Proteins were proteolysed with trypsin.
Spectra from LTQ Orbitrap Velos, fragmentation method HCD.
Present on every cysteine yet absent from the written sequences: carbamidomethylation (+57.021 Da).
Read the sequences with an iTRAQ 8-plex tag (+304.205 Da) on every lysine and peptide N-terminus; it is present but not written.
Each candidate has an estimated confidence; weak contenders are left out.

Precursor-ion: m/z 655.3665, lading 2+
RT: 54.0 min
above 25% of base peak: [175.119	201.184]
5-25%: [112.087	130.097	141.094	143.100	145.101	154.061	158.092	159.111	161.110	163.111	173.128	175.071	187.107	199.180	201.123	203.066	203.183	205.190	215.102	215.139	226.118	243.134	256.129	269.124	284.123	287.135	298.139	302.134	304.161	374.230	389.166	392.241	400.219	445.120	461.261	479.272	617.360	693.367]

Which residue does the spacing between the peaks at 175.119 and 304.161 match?
They sit 129.042 apart, and that matches glutamate (E) (residue mass 129.043).

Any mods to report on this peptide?
Modifications to report: none.

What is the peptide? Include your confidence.
SSVDSLLER
Est. probability: 0.99
Other possibilities: none

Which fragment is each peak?
112.087 is imm. R-NH3 | 158.092 is y1-NH3 | 175.119 is y1 | 284.123 is int SVD-H2O | 287.135 is y2-NH3 | 302.134 is int SVD | 304.161 is y2 | 389.166 is int SVDS | 392.241 is b1 | 400.219 is y3-NH3 | 461.261 is b2-H2O | 479.272 is b2 | 617.360 is y5 | 693.367 is b4

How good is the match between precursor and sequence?
The theoretical value, m/z 655.3669, yields a relative error of -0.6 ppm.